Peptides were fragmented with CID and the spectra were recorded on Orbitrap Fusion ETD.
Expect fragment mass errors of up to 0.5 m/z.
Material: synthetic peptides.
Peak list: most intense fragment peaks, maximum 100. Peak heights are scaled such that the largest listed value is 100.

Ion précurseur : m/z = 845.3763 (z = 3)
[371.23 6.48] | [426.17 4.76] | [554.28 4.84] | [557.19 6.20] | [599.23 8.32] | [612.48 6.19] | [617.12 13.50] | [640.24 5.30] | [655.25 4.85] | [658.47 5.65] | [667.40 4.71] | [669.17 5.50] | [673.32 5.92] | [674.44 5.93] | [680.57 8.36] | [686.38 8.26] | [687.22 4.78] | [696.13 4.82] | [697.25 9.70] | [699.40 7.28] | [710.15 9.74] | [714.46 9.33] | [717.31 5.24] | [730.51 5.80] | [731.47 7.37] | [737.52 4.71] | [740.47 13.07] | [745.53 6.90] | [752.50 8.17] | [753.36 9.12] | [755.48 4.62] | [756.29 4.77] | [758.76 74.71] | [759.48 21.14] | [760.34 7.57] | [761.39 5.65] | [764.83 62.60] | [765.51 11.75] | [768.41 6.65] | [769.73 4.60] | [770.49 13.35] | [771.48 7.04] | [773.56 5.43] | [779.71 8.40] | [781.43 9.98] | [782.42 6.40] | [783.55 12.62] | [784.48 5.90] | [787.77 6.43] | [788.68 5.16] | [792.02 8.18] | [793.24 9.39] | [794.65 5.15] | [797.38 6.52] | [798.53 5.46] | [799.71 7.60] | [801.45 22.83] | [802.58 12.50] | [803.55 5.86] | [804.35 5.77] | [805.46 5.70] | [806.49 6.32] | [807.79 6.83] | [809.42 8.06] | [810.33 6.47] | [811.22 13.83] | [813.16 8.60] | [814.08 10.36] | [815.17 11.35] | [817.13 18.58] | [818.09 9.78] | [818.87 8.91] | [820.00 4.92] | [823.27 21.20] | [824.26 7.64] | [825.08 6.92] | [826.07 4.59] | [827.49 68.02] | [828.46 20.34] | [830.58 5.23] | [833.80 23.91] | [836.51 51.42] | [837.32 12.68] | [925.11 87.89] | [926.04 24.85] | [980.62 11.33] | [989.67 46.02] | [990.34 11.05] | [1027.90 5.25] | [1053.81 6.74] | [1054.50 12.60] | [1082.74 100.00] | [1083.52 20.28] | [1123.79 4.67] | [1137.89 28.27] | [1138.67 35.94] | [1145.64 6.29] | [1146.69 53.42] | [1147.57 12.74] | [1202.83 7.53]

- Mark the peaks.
  b3 = 371.23; b5 = 557.19; y15+++ = 617.12; b6 = 686.38; b6 iso1 = 687.22; y12++ or y6 = 710.15; y19+++ = 764.83; y13++ or b7 = 783.55; y7 = 797.38; y15++ = 925.11; y16++ = 989.67; y18++ = 1082.74; y19++ = 1146.69

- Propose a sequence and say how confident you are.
  1. LEQGEEPWFSEEEFSNQSHPK	99%

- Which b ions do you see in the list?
  b3, b5 and b6.